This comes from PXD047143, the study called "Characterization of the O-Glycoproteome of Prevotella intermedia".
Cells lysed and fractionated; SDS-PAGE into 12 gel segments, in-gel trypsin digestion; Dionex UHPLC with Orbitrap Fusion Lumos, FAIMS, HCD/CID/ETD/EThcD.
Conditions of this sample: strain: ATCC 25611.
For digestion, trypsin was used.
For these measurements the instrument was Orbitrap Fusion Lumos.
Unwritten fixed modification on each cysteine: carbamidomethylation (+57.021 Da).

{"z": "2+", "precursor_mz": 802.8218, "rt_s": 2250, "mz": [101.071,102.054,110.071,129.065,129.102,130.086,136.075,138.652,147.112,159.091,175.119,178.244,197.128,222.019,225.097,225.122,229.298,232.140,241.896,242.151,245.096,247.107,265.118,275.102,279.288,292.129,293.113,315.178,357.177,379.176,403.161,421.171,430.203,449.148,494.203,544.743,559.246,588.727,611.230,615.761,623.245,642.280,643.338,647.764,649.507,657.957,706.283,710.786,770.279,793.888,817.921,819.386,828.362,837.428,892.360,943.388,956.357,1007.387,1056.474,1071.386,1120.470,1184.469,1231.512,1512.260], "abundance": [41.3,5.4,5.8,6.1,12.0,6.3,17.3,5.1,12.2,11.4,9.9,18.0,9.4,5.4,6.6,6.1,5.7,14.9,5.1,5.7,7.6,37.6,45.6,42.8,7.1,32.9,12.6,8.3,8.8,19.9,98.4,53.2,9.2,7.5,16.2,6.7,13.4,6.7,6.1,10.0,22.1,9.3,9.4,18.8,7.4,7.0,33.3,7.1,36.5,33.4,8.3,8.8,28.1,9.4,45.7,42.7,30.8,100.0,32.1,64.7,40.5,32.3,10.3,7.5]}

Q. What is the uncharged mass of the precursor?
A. Mass (neutral) 1603.629 Da, computed as (m/z − 1.00728) × 2.

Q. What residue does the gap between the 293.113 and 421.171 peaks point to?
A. The gap is 128.058, which matches glutamine (Q), residue mass 128.059.

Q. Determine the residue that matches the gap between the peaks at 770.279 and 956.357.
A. Observed 186.078, residue mass 186.079, matched to tryptophan (W).

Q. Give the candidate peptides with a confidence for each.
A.
1. EYQIDWM(ox)EDM(ox)GR	99%

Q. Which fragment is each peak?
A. 101.071: immonium Q, 102.054: a1, 136.075: immonium Y, 159.091: immonium W, 175.119: y1, 232.140: y2, 242.151: QI internal, 265.118: a2, 275.102: b2-H2O, 292.129: YQ internal, 293.113: b2, 315.178: y3-CH4SO, 357.177: QID internal, 379.176: y3, 403.161: b3-H2O, 421.171: b3, 430.203: y4-CH4SO, 449.148: DWM(ox) internal, 494.203: y4, 559.246: y5-CH4SO, 623.245: y5, 647.764: y10-H2O++, 706.283: y6-CH4SO, 770.279: y6, 892.360: y7-CH4SO, 956.357: y7, 1007.387: y8-CH4SO, 1071.386: y8, 1120.470: y9-CH4SO, 1184.469: y9

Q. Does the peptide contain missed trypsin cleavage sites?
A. No site was missed.

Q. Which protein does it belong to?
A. Uncharacterized protein (CUB97_09340, A0A2M8MB08), residues 419 to 430.